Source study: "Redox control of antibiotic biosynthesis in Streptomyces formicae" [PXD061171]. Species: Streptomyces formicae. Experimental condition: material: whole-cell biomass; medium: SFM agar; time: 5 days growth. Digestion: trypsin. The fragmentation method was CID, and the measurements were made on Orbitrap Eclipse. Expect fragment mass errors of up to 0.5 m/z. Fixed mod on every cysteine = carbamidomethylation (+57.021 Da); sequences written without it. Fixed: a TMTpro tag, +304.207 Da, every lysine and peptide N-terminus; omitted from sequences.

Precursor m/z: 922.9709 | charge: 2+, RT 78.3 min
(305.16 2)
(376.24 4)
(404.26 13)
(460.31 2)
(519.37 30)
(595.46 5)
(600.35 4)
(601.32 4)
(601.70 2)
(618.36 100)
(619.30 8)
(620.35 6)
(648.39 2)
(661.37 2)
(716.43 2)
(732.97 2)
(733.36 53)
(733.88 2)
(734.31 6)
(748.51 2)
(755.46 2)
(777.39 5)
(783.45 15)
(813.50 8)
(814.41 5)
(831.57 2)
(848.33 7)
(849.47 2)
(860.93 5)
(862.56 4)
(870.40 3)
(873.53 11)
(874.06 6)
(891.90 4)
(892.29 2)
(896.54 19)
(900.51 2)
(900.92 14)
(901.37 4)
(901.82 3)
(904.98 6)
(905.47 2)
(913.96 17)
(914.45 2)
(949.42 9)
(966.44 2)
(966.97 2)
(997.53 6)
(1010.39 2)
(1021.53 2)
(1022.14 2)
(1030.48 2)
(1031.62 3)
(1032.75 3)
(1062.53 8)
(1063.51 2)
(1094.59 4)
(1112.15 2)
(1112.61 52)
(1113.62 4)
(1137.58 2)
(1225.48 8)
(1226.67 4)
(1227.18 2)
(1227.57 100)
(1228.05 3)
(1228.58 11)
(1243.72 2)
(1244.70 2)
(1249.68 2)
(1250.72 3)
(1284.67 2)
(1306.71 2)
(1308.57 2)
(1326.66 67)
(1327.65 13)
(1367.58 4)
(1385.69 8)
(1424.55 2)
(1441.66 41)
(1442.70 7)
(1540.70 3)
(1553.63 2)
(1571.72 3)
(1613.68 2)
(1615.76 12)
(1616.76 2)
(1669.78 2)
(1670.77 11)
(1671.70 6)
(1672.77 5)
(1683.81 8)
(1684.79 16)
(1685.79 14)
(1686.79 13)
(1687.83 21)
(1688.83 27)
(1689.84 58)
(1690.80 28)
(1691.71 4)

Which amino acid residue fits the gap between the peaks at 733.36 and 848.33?
The match is aspartate (D): gap 114.97, residue mass 115.03.

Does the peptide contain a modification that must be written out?
The answer is no.

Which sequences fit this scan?
VDTYLTDDGTWVR - 99%

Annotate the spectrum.
376.24 (a1) | 404.26 (b1) | 460.31 (y3) | 519.37 (b2) | 600.35 (y5-H2O) | 601.32 (y5-NH3) | 618.36 (y5) | 619.30 (y5 isotope) | 620.35 (b3) | 733.36 (y6) | 783.45 (b4) | 848.33 (y7) | 849.47 (y7 isotope) | 896.54 (b5) | 913.96 (prec-H2O 2+) | 949.42 (y8) | 997.53 (b6) | 1062.53 (y9) | 1063.51 (y9 isotope) | 1094.59 (b7-H2O) | 1112.61 (b7) | 1113.62 (b7 isotope) | 1227.57 (b8) | 1284.67 (b9) | 1308.57 (y11-H2O) | 1326.66 (y11) | 1327.65 (y11 isotope) | 1385.69 (b10) | 1441.66 (y12) | 1442.70 (y12 isotope) | 1571.72 (b11) | 1670.77 (b12) | 1671.70 (b12 isotope)

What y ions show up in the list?
y3, y5, y6, y7, y8, y9, y11 and y12.

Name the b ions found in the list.
b1, b2, b3, b4, b5, b6, b7, b8, b9, b10, b11 and b12.

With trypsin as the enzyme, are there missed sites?
Missed cleavages: none.

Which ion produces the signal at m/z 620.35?
The ion b3 accounts for m/z 620.35: the first 3 residues (VDT), charge 1+.